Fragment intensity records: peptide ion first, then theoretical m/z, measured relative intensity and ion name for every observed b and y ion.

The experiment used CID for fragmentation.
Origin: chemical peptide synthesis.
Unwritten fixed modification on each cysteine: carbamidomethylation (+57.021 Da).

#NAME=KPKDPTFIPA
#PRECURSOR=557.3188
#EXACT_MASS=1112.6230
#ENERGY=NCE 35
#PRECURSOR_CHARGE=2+
187.108 / 31 y2
226.155 / 1 b2
300.192 / 3 y3
407.727 / 2 b7^2+
447.260 / 1 y4
464.269 / 15 b8^2+
469.277 / 3 b4
493.271 / 2 y9^2+
512.795 / 14 b9^2+
548.308 / 15 y5
645.361 / 3 y6
814.446 / 5 b7
888.483 / 2 y8
927.530 / 100 b8
985.535 / 3 y9

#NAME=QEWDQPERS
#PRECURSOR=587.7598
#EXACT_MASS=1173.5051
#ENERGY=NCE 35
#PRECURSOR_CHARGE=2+
258.108 / 4 b2
262.151 / 5 y2
391.194 / 2 y3
444.188 / 4 b3
459.209 / 16 y7^2+
488.246 / 100 y4
523.731 / 3 y8^2+
535.239 / 7 b8^2+
559.215 / 13 b4
616.305 / 17 y5
687.273 / 9 b5
731.332 / 9 y6
913.369 / 2 b7
917.411 / 12 y7

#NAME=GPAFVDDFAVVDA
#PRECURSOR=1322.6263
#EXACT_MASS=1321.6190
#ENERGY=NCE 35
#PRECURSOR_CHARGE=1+
472.255 / 3 b5
587.282 / 12 b6
702.309 / 12 b7
849.378 / 15 b8
851.378 / 4 y8
920.415 / 38 b9
950.447 / 2 y9
1019.483 / 94 b10
1097.515 / 2 y10
1118.552 / 100 b11
1233.579 / 52 b12
1265.605 / 5 y12

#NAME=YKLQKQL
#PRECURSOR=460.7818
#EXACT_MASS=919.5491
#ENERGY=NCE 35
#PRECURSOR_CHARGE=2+
260.160 / 10 y2
292.166 / 48 b2
331.205 / 2 b5^2+
379.250 / 23 y6^2+
388.255 / 33 y3
395.235 / 44 b6^2+
405.250 / 17 b3
516.314 / 30 y4
533.308 / 9 b4
629.398 / 100 y5
661.403 / 35 b5
757.493 / 5 y6
789.462 / 4 b6

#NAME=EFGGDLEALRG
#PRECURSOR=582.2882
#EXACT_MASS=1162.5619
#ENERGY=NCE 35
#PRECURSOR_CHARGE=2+
232.140 / 48 y2
273.156 / 2 y5^2+
277.118 / 9 b2
334.140 / 1 b3
345.224 / 31 y3
387.211 / 2 y7^2+
391.161 / 3 b4
415.722 / 3 y8^2+
416.262 / 72 y4
444.233 / 5 y9^2+
506.188 / 7 b5
517.767 / 11 y10^2+
544.772 / 100 b10^2+
545.304 / 87 y5
619.272 / 6 b6
658.388 / 35 y6
748.315 / 5 b7
773.415 / 9 y7
819.352 / 3 b8
830.437 / 6 y8
887.458 / 24 y9
932.436 / 11 b9
1034.526 / 2 y10

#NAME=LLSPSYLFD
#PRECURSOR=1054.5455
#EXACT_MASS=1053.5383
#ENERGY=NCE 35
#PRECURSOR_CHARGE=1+
557.261 / 2 y4
644.293 / 2 y5
661.356 / 30 b6
741.345 / 100 y6
774.440 / 48 b7
828.377 / 61 y7
921.508 / 63 b8
941.461 / 4 y8

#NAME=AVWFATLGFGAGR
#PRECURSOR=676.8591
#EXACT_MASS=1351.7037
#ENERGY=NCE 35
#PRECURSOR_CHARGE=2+
232.140 / 8 y2
303.178 / 10 y3
357.192 / 6 b3
360.199 / 28 y4
498.767 / 2 y10^2+
504.261 / 8 b4
507.267 / 34 y5
564.289 / 100 y6
575.298 / 16 b5
591.806 / 29 y11^2+
641.341 / 3 y12^2+
778.421 / 29 y8
789.429 / 26 b7
846.451 / 17 b8
849.458 / 21 y9
993.519 / 18 b9
996.526 / 13 y10
1050.541 / 9 b10
1121.578 / 12 b11
1178.599 / 5 b12
1182.605 / 3 y11

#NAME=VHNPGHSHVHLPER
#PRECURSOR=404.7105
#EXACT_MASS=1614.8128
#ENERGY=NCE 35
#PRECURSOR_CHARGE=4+
175.119 / 44 y1
176.092 / 4 b3^2+
201.111 / 20 y3^2+
224.619 / 2 b4^2+
237.135 / 41 b2
243.786 / 3 b7^3+
250.813 / 2 y6^3+
253.130 / 2 b5^2+
257.653 / 13 y4^2+
296.500 / 1 y7^3+
304.162 / 8 y2
321.659 / 14 b6^2+
325.510 / 6 y8^3+
326.182 / 14 y5^2+
351.178 / 12 b3
365.175 / 9 b7^2+
368.181 / 63 b10^3+
371.197 / 16 y9^3+
375.716 / 29 y6^2+
390.204 / 22 y10^3+
401.214 / 9 y3
422.555 / 38 y11^3+
433.704 / 17 b8^2+
444.246 / 9 y7^2+
460.569 / 100 y12^3+
481.241 / 11 b13^3+
483.239 / 11 b9^2+
487.762 / 28 y8^2+
505.252 / 8 b5
506.255 / 77 y13^3+
514.298 / 29 y4
551.768 / 93 b10^2+
556.291 / 22 y9^2+
584.802 / 7 y10^2+
608.310 / 10 b11^2+
633.329 / 11 y11^2+
651.357 / 6 y5
690.350 / 3 y12^2+
729.343 / 2 b7
750.426 / 2 y6
866.402 / 2 b8
965.470 / 1 b9